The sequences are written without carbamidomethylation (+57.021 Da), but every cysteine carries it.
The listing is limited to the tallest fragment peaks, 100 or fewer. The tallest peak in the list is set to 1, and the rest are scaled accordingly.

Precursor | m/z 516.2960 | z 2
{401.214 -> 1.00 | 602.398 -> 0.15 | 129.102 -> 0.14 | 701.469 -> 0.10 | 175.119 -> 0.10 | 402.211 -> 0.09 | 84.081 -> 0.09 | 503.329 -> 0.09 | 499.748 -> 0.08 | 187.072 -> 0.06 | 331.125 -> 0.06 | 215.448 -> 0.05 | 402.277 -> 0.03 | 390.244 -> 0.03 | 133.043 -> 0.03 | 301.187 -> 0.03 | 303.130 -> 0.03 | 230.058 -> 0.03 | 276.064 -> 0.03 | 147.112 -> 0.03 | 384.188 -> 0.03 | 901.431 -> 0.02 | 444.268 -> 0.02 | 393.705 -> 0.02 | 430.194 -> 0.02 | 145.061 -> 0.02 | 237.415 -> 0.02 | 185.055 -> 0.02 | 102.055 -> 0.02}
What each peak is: 84.081 (imm K-NH3); 129.102 (y1-H2O+); 147.112 (y1+); 303.130 (a3+); 331.125 (b3+); 393.705 (b7++); 402.277 (y3+); 430.194 (b4+); 602.398 (y5+); 701.469 (y6+)
Candidate: NTDVSIRVK, 99%
Modified residues: none; Molecular formula: C43H78N14O15; Theoretical neutral mass: 1030.5771 Da; Backbone bonds with an ion: 5 of 8; Source protein: Alpha-2,8-sialyltransferase 8E (ST8SIA5, O15466); Protein's organism: Homo sapiens

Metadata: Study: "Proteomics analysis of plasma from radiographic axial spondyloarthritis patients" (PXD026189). Sample from Homo sapiens. Conditions of this sample: material: depleted plasma; treatment: adalimumab; clinical group: axial spondyloarthritis, responder. enzyme=trypsin. Source instrument: Q Exactive HF.